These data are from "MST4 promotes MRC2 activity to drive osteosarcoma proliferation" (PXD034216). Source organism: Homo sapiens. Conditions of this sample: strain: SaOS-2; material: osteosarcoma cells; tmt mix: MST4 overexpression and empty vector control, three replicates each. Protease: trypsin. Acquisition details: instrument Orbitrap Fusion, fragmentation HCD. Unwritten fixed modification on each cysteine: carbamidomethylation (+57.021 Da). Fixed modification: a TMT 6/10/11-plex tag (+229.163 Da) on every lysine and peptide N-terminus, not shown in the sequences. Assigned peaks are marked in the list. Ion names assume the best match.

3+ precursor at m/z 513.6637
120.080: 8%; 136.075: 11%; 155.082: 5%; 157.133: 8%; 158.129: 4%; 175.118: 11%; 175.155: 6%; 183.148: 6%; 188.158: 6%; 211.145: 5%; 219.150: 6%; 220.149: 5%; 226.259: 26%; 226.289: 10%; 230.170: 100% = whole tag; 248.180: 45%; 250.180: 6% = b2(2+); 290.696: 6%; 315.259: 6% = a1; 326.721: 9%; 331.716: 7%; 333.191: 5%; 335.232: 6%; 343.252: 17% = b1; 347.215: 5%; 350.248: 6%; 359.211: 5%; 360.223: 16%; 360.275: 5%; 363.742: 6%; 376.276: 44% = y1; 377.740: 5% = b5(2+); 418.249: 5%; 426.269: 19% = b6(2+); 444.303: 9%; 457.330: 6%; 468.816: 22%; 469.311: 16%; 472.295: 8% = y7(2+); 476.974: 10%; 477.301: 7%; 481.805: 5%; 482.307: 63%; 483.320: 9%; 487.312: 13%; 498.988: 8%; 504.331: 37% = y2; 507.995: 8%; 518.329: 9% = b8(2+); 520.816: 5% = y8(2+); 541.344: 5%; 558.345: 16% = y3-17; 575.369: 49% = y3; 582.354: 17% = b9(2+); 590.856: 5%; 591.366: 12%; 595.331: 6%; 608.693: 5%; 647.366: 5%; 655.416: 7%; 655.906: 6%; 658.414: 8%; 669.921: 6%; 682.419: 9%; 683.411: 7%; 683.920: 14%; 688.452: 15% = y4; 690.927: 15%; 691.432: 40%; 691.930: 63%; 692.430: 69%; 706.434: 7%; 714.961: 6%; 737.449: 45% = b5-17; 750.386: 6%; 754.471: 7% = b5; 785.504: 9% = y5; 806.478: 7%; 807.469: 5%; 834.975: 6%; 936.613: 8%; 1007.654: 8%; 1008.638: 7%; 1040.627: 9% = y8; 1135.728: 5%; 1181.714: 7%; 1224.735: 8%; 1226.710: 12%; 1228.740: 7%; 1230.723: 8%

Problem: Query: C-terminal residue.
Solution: Lysine [K].

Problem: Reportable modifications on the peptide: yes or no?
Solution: No.

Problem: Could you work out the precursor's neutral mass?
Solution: The value is 1537.969 Da, the product of (m/z − 1.00728) and 3.

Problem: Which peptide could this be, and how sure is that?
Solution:
1. LRPTGPLAQK	0.99

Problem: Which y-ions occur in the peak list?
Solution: y1, y2, y3, y4, y5, y7 and y8.

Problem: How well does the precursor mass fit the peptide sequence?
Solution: The computed m/z is 513.6643; the error is therefore -1.1 ppm.

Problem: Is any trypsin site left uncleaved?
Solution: None were missed.

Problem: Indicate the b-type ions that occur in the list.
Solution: b1, b2, b5, b6, b8 and b9.